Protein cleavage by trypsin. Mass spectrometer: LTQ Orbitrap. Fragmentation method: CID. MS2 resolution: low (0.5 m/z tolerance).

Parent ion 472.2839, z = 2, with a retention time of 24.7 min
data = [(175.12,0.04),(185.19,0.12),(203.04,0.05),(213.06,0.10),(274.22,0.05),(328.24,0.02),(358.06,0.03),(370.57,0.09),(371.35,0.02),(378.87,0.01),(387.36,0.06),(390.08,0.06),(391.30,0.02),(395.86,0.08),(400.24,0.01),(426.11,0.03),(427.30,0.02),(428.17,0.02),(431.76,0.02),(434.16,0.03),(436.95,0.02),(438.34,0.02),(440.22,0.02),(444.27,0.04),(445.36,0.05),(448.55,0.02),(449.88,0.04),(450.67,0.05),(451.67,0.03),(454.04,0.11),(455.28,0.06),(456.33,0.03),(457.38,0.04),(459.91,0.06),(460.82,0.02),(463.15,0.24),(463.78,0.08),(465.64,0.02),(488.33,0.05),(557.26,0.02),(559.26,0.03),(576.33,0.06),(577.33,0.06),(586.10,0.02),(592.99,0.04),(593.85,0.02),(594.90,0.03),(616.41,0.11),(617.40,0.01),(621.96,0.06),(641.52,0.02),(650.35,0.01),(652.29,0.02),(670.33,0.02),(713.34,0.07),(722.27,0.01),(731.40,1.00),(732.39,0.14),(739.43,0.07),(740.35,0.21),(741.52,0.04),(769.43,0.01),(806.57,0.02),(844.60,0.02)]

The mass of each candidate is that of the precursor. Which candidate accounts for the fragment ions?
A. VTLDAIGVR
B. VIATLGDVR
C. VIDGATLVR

Best fit: C

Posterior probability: 0.99
Fragment matches:
m/z 175.12: y1+
m/z 185.19: a2+
m/z 213.06: b2+
m/z 274.22: y2+
m/z 328.24: b3+
m/z 387.36: y3+
m/z 463.15: precursor-H2O++
m/z 488.33: y4+
m/z 557.26: b6+
m/z 616.41: y6+
m/z 617.40: y6+ 13C
m/z 652.29: b7-H2O+
m/z 670.33: b7+
m/z 713.34: y7-H2O+
m/z 731.40: y7+
m/z 732.39: y7+ 13C
m/z 769.43: b8+